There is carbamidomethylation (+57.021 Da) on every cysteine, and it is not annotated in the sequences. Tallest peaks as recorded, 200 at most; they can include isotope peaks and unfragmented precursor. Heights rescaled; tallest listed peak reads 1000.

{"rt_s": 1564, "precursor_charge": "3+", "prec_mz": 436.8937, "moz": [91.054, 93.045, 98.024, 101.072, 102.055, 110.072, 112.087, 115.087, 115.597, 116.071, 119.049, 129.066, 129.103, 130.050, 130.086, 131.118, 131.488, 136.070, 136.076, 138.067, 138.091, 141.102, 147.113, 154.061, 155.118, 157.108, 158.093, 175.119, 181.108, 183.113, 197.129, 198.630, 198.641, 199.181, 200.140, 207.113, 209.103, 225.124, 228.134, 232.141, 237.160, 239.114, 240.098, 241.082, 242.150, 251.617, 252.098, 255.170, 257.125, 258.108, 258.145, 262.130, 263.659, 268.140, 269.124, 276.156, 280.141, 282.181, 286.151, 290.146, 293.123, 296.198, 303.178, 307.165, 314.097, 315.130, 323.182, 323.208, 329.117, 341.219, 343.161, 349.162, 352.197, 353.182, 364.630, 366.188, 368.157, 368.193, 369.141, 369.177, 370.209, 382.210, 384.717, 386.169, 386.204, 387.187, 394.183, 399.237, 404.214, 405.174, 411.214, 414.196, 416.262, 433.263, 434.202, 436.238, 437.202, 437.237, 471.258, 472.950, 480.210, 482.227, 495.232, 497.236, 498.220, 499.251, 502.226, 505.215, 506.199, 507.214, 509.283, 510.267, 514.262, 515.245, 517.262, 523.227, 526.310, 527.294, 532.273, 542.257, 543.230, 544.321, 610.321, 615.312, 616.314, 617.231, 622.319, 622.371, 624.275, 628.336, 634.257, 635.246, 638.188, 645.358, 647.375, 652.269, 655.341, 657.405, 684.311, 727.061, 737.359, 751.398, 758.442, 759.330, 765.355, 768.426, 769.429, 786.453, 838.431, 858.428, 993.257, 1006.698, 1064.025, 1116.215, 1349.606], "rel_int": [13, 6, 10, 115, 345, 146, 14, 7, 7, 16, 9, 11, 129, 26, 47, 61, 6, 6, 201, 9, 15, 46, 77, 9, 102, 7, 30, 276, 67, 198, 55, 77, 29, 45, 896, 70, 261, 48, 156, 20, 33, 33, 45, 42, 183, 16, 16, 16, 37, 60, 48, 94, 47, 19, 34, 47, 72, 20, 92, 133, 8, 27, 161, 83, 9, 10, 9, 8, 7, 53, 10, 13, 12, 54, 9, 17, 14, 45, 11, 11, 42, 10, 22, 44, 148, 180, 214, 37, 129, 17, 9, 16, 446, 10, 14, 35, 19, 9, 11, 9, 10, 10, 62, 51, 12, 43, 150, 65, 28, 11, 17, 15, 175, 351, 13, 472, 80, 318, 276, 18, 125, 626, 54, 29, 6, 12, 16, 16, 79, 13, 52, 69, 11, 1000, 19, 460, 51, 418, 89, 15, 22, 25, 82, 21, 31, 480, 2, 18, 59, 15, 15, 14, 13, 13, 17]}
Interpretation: HAANEELQLQR
Certainty: secure, 99%
Modified residues: none
Cleavages seen: 9 of 10
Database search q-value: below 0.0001
Source protein: Band 7 domain-containing protein (FUT82_07710, A0A0B7H018)
Order not fixed by the main ion series: H1-A2
Identified fragments:
101.072	imm(Q)
102.055	imm(E)
110.072	imm(H)
112.087	imm(R-NH3)
157.108	y1-H2O+
158.093	y1-NH3+
175.119	y1+
181.108	a2+
209.103	b2+
242.150	int(LQ)
257.125	int(AAN)
262.130	b3-H2O+
280.141	b3+
286.151	y2-NH3+
303.178	y2+
315.130	int(ANE)
366.188	a4+
370.209	int(QLQ)
386.169	int(AANE)
394.183	b4+
399.237	y3-NH3+
416.262	y3+
495.232	a5+
505.215	b5-H2O+
506.199	b5-NH3+
523.227	b5+
526.310	y4-H2O+
527.294	y4-NH3+
544.321	y4+
624.275	a6+
634.257	b6-H2O+
635.246	b6-NH3+
652.269	b6+
657.405	y5+
737.359	a7+
765.355	b7+
786.453	y6+
Probably mixed in: NLLQQEK [z=2] - y1+ 147.113, b2+ 228.134, y2+ 276.156, b3+ 341.219, y3+ 404.214, y4+ 532.273, y5+ 645.358, y6+ 758.442

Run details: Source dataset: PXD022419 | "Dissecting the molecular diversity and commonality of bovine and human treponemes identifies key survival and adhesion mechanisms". Recorded for this sample: organism: Treponema phagedenis; material: cell pellet. The digesting enzyme was trypsin. Data were collected on Q Exactive.